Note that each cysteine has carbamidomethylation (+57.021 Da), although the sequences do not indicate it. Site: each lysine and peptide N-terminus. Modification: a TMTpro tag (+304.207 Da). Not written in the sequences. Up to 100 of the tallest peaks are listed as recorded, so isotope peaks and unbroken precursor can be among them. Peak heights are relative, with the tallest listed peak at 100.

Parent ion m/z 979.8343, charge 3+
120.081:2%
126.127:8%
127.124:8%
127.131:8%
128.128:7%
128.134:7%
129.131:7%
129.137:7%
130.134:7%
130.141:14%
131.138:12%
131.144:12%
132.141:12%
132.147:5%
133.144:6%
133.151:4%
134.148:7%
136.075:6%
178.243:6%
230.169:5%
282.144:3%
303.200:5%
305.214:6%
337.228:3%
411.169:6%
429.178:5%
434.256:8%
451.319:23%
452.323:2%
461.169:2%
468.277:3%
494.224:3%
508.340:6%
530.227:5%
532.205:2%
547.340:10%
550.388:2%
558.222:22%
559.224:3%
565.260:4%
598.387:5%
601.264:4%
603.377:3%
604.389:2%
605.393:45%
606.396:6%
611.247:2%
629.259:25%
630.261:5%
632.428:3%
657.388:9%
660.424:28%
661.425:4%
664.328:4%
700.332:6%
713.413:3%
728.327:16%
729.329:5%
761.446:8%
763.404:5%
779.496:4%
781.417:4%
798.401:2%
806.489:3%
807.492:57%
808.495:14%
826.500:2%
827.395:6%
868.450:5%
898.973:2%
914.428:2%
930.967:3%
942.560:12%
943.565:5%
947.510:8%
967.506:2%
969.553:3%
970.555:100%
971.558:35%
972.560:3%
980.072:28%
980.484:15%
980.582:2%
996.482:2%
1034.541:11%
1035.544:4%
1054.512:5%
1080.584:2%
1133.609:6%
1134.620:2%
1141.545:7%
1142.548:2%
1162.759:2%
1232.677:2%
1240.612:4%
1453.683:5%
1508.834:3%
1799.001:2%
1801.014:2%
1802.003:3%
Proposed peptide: ELLFYPPSM[+15.9949]EAVVSGESCP[+15.9949]GK [moderate, 65%]
Neutral mass: 2936.481 Da
Identified fragments: b5 (970.555), b4 (807.492), b5 M+1 (971.558), b3 (660.424), internal PPSM[+15.9949]EA (629.259), y1 (451.319), internal PPSM[+15.9949]E (558.222), tag reporter (130.141), b4 M+1 (808.495), a5 (942.560), tag reporter (131.144), tag reporter (132.141), tag reporter (131.138), b2 (547.340), tag reporter (127.124), tag reporter (126.127), b1 (434.256), tag reporter (127.131), tag reporter (128.128), tag reporter (134.148), tag reporter (129.137), y8 (1141.545), tag reporter (130.134), tag reporter (128.134), tag reporter (129.131), y2 (508.340), tag reporter (133.144), imm(Y) (136.075), intact tag (305.214), tag reporter (132.147), internal PPSM[+15.9949]EA M+1 (630.261), y4-18 (763.404), y7 (1054.512), a5 M+1 (943.565), y5 (868.450), internal PPSM[+15.9949] (429.178), a4 (779.496), b3 M+1 (661.425), tag reporter (133.151), y9 (1240.612), y4 (781.417), internal PPSM[+15.9949]E M+1 (559.224), y3-18 (603.377), internal PPS (282.144), b5 M+2 (972.560), a3 (632.428), y1 M+1 (452.323), internal PSM[+15.9949]E (461.169), y8 M+1 (1142.548), internal PSM[+15.9949]EA (532.205), imm(F) (120.081)

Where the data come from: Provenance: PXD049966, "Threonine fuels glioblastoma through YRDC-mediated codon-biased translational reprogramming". The material is from Homo sapiens. Conditions of this sample: strain: GSC456; material: glioblastoma stem cells; health: glioblastoma; fraction: 04. Cleavage enzyme: trypsin. Spectra were recorded on Orbitrap Fusion Lumos using HCD fragmentation.